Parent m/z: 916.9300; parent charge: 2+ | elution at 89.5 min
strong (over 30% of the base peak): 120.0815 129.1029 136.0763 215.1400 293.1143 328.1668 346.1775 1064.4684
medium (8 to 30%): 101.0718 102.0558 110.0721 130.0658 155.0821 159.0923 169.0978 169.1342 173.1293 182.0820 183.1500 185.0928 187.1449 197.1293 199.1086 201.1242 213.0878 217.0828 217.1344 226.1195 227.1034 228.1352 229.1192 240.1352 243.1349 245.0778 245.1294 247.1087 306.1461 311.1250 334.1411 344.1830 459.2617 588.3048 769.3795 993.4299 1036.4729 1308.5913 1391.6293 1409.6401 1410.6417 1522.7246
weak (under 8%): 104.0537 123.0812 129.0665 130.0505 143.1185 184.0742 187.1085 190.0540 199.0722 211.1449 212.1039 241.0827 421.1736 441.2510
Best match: (+42.01)-SGFSSEERAAPFTLEY (near certain, 99%)
Precursor mass error: +10.4 ppm
Matched intensity: 68%
Cleavages seen: 9 of 15
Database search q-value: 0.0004
Species: Mus musculus
Observed mass: 1831.845 Da
Order not shown by the fragments: G2-F3, S5-A9, P11-F12
Matched peaks:
ion	m/z
y1	182.0820
y2	311.1250
y6	769.3795
b1	130.0505
b3	334.1411
b4	421.1736
b9	993.4299
b10	1064.4684
b12	1308.5913
b13	1409.6401
b14	1522.7246
y2-H2O	293.1143
b13-H2O	1391.6293
a1	102.0558
a3	306.1461
a10	1036.4729
internal-AP	169.0978
internal-TL-CO	187.1449
internal-TL-H2O	197.1293
internal-SE-H2O	199.0722
internal-TL	215.1400
internal-SE	217.0828
internal-PF-CO	217.1344
internal-AAP	240.1352
internal-LE	243.1349
internal-PF	245.1294
internal-PFT-H2O	328.1668
internal-TLE	344.1830
internal-PFT	346.1775
internal-PFTL	459.2617
internal-PFTLE	588.3048
immonium F	120.0815
immonium Y	136.0763
b13 iso1	1410.6417

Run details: The sample originates from Mus musculus. The sample: material: brain; strain: C57BL/KS; genotype: Lepr db/+; health: lean control; time: age 15 weeks. No protease step here; the peptides were measured undigested. The fragments were produced by HCD.